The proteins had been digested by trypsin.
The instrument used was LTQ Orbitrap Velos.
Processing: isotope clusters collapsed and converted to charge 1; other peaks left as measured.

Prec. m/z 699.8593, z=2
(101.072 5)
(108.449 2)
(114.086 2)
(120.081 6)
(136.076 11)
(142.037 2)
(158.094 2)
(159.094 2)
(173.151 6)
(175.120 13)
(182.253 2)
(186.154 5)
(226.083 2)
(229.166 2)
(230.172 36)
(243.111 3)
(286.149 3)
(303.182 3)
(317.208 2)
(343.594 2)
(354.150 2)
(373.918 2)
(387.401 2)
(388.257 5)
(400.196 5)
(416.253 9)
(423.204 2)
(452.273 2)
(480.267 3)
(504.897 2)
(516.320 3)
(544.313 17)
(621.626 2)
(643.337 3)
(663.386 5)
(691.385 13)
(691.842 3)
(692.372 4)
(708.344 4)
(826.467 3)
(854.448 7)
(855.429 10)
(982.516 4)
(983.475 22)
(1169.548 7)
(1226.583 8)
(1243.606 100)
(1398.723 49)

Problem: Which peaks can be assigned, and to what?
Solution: y1 at 175.120; y2 at 303.182; y5 at 708.344; y6 at 855.429; y7 at 983.475; b1 at 416.253; b2 at 544.313; b3 at 691.385; b4 at 854.448; b5 at 982.516; y1-17 at 158.094; y2-17 at 286.149; y3-17 at 400.196; a1 at 388.257; a2 at 516.320; a3 at 663.386; parent at 1398.723; Imm-Q at 101.072; Imm-F at 120.081; Imm-Y at 136.076; Imm-W at 159.094; whole tag at 230.172

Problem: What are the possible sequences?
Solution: [TMT6plex]-WQFYQNQR [very high, 99%]

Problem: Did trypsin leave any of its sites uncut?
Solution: Zero missed sites.

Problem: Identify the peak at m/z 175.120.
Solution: The identity of the m/z 175.120 peak is y1: the last residue (R), charge 1+.